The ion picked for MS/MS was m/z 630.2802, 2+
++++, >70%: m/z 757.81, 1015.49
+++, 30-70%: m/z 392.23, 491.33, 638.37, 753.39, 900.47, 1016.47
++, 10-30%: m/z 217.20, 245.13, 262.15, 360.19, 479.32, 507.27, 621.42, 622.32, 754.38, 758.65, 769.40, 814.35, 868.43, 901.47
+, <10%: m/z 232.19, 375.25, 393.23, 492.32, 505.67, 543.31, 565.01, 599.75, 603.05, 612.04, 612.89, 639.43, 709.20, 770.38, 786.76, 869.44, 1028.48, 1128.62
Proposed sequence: MLDFDFVC(cam)GR [high]
Mods: carbamidomethylation on C8 | Molecular formula: C55H82N14O16S2 | Monoisotopic mass: 1258.5475 Da | Cleavages seen: 8 of 9 | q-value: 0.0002 | Source protein: ATP citrate synthase (CHLRE_02g088600v5, A0A2K3E135) | Position in protein: 25-34
Identified fragments: 1015.49 y8+ | 753.39 y6+ | 1016.47 y8+ M+1 | 392.23 y3+ | 491.33 y4+ | 900.47 y7+ | 638.37 y5+ | 360.19 b3+ | 217.20 a2+ | 868.43 b7+ | 245.13 b2+ | 769.40 b6+ | 754.38 y6+ M+1 | 901.47 y7+ M+1 | 479.32 a4+ | 621.42 precursor-H2O++ | 507.27 b4+ | 565.01 y9++ | 1128.62 y9+ | 639.43 y5+ M+1 | 869.44 b7+ M+1 | 375.25 y3-NH3+ | 1028.48 b8+ | 770.38 b6+ M+1 | 232.19 y2+ | 492.32 y4+ M+1 | 393.23 y3+ M+1

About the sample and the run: The biological material was derived from Chlamydomonas reinhardtii. Experimental condition: run type: fraction series; strain: UTEX 2337 (cell wall-less); material: whole cells; extract: nuclear extract (CelLytic PN kit); method: size exclusion fractionation (BioSep-SEC-s4000), Orbitrap Fusion; fraction: 27. The proteins were cleaved with trypsin. The fragment scans are low resolution (about ±0.5 m/z).